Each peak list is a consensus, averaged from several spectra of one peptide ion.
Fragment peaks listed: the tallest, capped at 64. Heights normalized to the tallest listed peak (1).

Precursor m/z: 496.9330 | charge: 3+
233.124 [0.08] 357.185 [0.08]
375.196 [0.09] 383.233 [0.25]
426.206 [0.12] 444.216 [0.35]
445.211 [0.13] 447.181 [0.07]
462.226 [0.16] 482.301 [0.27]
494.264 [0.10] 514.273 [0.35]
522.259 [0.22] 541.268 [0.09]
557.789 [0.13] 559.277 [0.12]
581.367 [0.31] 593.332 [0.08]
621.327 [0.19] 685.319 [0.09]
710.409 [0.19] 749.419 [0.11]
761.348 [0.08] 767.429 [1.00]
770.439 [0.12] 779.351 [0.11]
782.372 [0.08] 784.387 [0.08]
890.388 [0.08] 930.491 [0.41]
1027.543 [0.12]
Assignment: QVFSPYGEVVHVK
ID confidence: 0.99
Modifications: none
Peaks accounted for: 767.429 y7 | 930.491 y8 | 514.273 y9++ | 444.216 b4-H2O | 581.367 y5 | 482.301 y4 | 383.233 y3 | 710.409 y6 | 462.226 b4 | 445.211 b4-H2O isotope | 557.789 y10++ | 559.277 b5 | 1027.543 y9 | 779.351 b7 | 749.419 y7-H2O | 541.268 b5-H2O | 375.196 b3 | 761.348 b7-H2O | 357.185 b3-H2O | 890.388 b8-H2O | 447.181 internal PYGE

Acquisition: The sample under study is from Zea mays. The method of fragmentation was CID.